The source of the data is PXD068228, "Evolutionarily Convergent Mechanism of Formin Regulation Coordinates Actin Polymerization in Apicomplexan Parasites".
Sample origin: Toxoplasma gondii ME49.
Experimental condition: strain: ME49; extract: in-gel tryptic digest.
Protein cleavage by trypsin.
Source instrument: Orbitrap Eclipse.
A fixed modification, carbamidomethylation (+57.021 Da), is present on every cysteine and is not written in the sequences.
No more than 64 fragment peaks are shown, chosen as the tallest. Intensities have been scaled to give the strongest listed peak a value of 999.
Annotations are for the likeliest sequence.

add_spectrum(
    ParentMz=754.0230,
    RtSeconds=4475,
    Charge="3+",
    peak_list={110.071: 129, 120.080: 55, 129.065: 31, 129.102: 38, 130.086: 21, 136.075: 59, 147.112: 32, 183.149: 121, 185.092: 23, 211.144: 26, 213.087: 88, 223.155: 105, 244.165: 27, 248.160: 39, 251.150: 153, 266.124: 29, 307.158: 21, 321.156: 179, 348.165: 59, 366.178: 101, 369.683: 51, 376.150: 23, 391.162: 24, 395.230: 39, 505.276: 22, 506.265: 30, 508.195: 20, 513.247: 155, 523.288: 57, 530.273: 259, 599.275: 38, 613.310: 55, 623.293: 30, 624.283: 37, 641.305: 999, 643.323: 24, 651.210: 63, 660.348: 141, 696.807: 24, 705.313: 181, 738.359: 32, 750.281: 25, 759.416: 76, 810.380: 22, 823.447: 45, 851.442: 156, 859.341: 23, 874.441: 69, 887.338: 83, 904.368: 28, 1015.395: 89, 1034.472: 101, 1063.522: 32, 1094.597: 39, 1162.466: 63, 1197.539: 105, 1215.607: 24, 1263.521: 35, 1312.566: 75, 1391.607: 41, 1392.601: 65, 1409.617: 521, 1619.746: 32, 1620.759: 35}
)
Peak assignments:
147.112 → y1 +K
248.160 → y2 +T
395.230 → y3 +F
523.288 → y4 +Q
660.348 → y5 +H
759.416 → y6 +V
874.441 → y7 +D
1034.472 → y8 +C
1197.539 → y9 +Y
599.275 → y9²⁺
1312.566 → y10 +D
1409.617 → y11 +P
705.313 → y11²⁺
1619.746 → y13 +PL
810.380 → y13²⁺
251.150 → b2 +HL
366.178 → b3 +D
513.247 → b4 +F
641.305 → b5 +Q
321.156 → b5²⁺
738.359 → b6 +P
369.683 → b6²⁺
851.442 → b7 +L
1063.522 → b9 +PD
129.102 → y1-H2O
130.086 → y1-NH3
505.276 → y4-H2O
506.265 → y4-NH3
643.323 → y5-NH3
1391.607 → y11-H2O
1392.601 → y11-NH3
348.165 → b3-H2O
623.293 → b5-H2O
624.283 → b5-NH3
223.155 → a2
613.310 → a5
823.447 → a7
183.149 → internal-PL-CO
185.092 → internal-PD-CO
211.144 → internal-PL
213.087 → internal-PD
266.124 → internal-HQ
376.150 → internal-PDY
391.162 → internal-DFQ
651.210 → internal-PDYCD
750.281 → internal-PDYCDV
110.071 → imm. H
120.080 → imm. F
136.075 → imm. Y
1620.759 → y13 iso1
Potential peptides: {"HLDFQPLPDYCDVHQFTK": "high"}
Elemental formula: C103H146N26O30S
Calculated mass: 2259.0419 Da
Mass error: +2.3 ppm
Matched intensity: 86%
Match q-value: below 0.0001
Organism: Toxoplasma gondii
Observed mass: 2259.047 Da
Residues whose order the peaks leave open: H1-L2